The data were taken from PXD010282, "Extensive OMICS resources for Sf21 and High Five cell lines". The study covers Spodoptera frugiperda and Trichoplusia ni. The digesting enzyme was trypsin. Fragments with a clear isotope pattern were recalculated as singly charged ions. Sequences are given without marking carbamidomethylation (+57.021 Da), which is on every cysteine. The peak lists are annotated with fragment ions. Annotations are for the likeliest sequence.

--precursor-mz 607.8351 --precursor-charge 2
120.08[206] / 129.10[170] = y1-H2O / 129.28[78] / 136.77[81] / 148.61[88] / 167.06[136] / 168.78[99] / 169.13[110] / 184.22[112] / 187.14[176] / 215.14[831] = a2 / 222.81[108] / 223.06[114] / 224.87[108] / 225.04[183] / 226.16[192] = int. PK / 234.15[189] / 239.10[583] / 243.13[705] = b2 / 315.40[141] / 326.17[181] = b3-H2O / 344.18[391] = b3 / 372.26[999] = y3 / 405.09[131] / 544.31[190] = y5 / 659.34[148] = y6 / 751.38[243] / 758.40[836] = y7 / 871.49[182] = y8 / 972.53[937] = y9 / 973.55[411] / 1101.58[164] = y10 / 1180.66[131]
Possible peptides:
- IETIVN(+0.98)GDPKK, probability 0.99
Mods: deamidation on N6
Elemental formula: C53H91N13O19
Matched intensity: 63%
Taxon: Trichoplusia ni
Neutral mass: 1213.656 Da
Order taken from the database: G7-D8, P9-K11